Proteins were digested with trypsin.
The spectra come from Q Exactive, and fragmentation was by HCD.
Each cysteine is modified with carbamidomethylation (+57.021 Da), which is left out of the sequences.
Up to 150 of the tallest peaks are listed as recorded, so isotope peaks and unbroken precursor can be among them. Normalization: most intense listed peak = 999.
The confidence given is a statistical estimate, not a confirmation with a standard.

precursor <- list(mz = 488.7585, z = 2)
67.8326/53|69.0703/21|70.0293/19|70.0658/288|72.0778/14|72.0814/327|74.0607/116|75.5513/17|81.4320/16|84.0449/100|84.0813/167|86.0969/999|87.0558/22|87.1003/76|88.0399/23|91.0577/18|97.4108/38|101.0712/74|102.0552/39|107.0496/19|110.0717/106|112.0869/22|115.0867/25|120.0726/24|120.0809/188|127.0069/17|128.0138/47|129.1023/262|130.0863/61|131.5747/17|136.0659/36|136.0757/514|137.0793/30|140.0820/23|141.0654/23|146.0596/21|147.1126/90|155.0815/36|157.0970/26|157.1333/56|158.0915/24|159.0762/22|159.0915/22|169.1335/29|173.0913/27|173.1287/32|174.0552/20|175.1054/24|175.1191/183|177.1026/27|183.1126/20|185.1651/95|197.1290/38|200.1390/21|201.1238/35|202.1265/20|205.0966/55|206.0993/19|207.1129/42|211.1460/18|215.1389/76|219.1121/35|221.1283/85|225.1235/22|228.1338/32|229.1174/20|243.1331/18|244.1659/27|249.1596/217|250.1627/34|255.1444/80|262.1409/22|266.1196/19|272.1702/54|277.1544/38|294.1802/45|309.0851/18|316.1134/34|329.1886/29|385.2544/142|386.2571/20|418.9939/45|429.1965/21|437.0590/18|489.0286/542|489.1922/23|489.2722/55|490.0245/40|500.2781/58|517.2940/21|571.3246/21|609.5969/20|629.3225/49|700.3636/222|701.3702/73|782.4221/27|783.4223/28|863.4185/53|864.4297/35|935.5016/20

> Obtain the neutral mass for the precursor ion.
The m/z less the proton mass (1.00728), all multiplied by 2, is 975.502 Da.

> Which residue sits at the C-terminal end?
Arginine (R)

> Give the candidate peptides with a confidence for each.
IYAEDLPR
Conf.: 99%

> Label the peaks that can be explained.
[(175.12, "y1+"), (272.17, "y2+"), (385.25, "y3+"), (500.28, "y4+"), (629.32, "y5+"), (700.36, "y6+"), (863.42, "y7+"), (277.15, "b2+"), (158.09, "y1-NH3+"), (255.14, "y2-NH3+"), (249.16, "a2+"), (201.12, "int(DL-CO)"), (229.12, "int(DL)"), (316.11, "int(AED)"), (429.20, "int(AEDL)"), (70.07, "immonium P"), (84.04, "immonium E-H2O"), (86.10, "immonium L/I"), (88.04, "immonium D"), (102.06, "immonium E"), (112.09, "immonium R-NH3"), (136.08, "immonium Y"), (87.10, "immonium L/I iso1"), (137.08, "immonium Y iso1"), (250.16, "a2+ iso1"), (386.26, "y3+ iso1"), (701.37, "y6+ iso1"), (864.43, "y7+ iso1")]